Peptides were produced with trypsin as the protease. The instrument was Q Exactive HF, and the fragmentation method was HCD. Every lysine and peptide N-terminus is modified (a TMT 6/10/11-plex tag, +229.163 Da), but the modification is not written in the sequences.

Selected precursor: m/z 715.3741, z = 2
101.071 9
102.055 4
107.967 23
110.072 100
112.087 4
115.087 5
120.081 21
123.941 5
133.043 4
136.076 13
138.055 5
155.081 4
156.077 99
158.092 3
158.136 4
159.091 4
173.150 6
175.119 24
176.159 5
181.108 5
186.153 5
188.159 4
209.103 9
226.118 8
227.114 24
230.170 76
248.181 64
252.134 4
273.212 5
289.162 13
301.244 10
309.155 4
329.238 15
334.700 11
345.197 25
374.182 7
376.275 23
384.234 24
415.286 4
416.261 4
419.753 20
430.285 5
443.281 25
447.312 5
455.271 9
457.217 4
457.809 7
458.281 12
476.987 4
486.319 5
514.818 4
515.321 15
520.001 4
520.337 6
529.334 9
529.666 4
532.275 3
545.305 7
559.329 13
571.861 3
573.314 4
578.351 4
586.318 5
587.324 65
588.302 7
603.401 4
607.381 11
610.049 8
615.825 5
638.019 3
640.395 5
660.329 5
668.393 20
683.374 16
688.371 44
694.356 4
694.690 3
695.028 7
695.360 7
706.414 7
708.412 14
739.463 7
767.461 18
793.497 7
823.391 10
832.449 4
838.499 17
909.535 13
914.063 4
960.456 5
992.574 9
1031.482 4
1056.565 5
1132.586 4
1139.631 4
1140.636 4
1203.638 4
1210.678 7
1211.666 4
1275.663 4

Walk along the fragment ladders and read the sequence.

Precursor at m/z 715.3741 and 2+, hence neutral mass 1428.734 Da.

The y ladder begins at 19.018 (water plus a proton) and is read from the C-terminus:
y1 156.077: +137.059 = H
y2 227.114: +71.037 = A
y3 374.182: +147.068 = F
Step from the last y ion to MH+: 1055.56 = residues not identified by this step

Stepping through the b ions from the N-terminus, beginning from a proton (1.007):
b1 329.238: +328.231 = V with the terminal +229.16
b2 443.281: +114.043 = N
b4 668.393: +225.112 = perhaps P + Q (order unknown)
b5 767.461: +99.068 = V
b6 838.499: +71.038 = A
b7 909.535: +71.036 = A
b8 1056.565: +147.030 = M(+15.99)
b9 1203.638: +147.073 = F
Remaining mass between the last b ion and MH+ - H2O: 208.09 = perhaps A + H (order unknown)

What the steps support is VN<gap 225.112>VAAM[Oxidation]FAH; they leave the rest open.

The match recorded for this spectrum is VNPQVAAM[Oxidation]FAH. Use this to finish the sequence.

Gap 225.112 -> PQ (225.111)
Peptide mass: 1428.739 Da (calculated).

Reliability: 99%
Assignments: Imm-Q 101.071; Imm-H 110.072; Imm-F 120.081; y1 156.077; y2-H2O 209.103; y2 227.114; cleaved tag 230.170; a1 301.244; b1 329.238; y3 374.182; a2 415.286; b2 443.281; y4-CH4SO 457.217; a4 640.395; b4 668.393; prec-CH4SO(2+) 683.374; a5 739.463; b5 767.461; b6 838.499; b7 909.535; b8-CH4SO 992.574; b8 1056.565; b9 1203.638; b10-CH4SO 1210.678